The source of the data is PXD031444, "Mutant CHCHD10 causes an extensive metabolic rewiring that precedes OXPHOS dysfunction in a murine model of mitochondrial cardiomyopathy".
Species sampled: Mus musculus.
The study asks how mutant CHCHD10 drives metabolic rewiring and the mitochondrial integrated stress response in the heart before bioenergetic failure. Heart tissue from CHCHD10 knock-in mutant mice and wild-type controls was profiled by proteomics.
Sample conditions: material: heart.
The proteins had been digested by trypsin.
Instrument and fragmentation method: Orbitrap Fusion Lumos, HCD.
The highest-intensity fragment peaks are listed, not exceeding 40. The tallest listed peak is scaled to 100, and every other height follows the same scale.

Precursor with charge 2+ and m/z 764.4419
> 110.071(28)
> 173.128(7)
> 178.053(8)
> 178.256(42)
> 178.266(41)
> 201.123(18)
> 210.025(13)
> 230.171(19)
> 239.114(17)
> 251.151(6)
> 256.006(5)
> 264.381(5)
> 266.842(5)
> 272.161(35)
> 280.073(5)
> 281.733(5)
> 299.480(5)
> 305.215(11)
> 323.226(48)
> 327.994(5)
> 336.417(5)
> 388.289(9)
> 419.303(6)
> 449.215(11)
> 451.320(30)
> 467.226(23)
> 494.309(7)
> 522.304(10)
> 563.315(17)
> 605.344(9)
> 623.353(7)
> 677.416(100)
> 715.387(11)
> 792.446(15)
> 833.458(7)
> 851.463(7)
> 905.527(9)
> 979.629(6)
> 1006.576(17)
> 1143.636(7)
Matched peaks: 451.320 is y1+ +K[TMTpro]; 677.416 is y3+ +PE; 792.446 is y4+ +D; 905.527 is y5+ +L; 1006.576 is y6+ +T; 1143.636 is y7+ +H; 201.123 is b2+ +TV; 272.161 is b3+ +A; 522.304 is b5+ +IH; 623.353 is b6+ +T; 851.463 is b8+ +LD; 563.315 is y7-H2O++; 605.344 is b6-H2O+; 833.458 is b8-H2O+; 173.128 is a2+; 494.309 is a5+; 239.114 is int(HT); 251.151 is int(IH); 467.226 is int(HTLD); 110.071 is imm. H; 305.215 is cleaved tag
Interpretation: TVAIHTLDPEK[TMTpro] (secure)
Formula: C62[13C]7H115N15[15N]2O21
Calculated monoisotopic mass: 1526.8629 Da
Precursor error: +4.2 ppm
Protein's organism: Mus musculus
Residues the ladder does not order: T1-V2, P9-E10